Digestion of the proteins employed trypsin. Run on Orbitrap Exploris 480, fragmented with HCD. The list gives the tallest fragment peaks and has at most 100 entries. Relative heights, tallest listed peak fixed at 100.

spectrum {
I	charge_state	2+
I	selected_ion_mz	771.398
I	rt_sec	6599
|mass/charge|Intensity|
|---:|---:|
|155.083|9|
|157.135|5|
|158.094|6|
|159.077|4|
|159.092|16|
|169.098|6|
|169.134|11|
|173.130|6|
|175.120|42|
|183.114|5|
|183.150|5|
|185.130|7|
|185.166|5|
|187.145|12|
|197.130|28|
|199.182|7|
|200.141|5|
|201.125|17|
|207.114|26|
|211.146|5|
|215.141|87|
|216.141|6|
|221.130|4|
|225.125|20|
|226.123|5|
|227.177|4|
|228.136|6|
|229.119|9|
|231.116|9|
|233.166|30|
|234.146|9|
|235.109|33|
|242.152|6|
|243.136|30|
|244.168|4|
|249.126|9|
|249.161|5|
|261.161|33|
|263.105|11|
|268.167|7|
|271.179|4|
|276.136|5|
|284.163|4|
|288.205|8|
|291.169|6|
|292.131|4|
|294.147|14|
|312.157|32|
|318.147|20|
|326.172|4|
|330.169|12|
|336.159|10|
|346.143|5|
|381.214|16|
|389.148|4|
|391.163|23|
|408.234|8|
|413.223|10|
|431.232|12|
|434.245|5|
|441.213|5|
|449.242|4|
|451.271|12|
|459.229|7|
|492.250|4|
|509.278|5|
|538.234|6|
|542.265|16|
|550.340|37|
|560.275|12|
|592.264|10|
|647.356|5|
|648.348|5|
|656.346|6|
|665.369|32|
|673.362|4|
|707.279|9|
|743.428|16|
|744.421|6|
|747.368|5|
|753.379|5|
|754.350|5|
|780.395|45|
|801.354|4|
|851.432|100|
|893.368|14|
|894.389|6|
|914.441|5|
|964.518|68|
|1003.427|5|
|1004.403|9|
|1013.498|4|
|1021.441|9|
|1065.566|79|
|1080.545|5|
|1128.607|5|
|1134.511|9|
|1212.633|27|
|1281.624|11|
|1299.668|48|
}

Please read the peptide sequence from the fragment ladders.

The precursor at m/z 771.398 with charge 2+ has a neutral mass of 1540.781 Da.

The y series is read from the C-terminus and starts from water plus a proton (19.018):
y1 175.120: +156.102 = R
y2 288.205: +113.085 = L/I
y3 451.271: +163.066 = Y
y4 550.340: +99.069 = V
y5 665.369: +115.029 = D
y6 780.395: +115.026 = D
y7 851.432: +71.037 = A
y8 964.518: +113.086 = L/I
y9 1065.566: +101.048 = T
y10 1212.633: +147.067 = F
y11 1299.668: +87.035 = S
From: last y ion; to: whole peptide (MH+); difference: 242.12 = a gap, perhaps E + L/I, or K + N, or N + Q

b series (read from the N-terminus; start 1.007, a proton):
b2 243.136: +242.129 = a gap, perhaps E + L/I, or K + N
b3 330.169: +87.033 = S

These singly charged ions give only part of the sequence: (242.129 Da)SFTLADDVYLR. Leu and Ile weigh the same, so both are written L.

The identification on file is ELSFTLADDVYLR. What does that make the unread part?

Gap 242.129 -> EL (242.127)
Whole peptide: calculated 1540.777 Da, measured 1540.781.

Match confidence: almost certain, 99%
Annotation: 157.135 = int. LA-28, 158.094 = y1-17, 173.130 = int. LS-28, 175.120 = y1, 183.114 = int. LS-18, 185.130 = int. LA, 201.125 = int. LS, 207.114 = int. SF-28, 215.141 = a2, 221.130 = int. FT-28, 225.125 = b2-18, 231.116 = int. FT-18, 235.109 = int. SF, 243.136 = b2, 249.126 = int. FT, 271.179 = y2-17, 288.205 = y2, 312.157 = b3-18, 318.147 = int. SFT-18, 330.169 = b3, 336.159 = int. SFT, 434.245 = y3-17, 449.242 = int. LSFT, 451.271 = y3, 459.229 = b4-18, 550.340 = y4, 560.275 = b5-18, 647.356 = y5-18, 665.369 = y5, 673.362 = b6-18, 780.395 = y6, 851.432 = y7, 964.518 = y8, 1065.566 = y9, 1212.633 = y10, 1299.668 = y11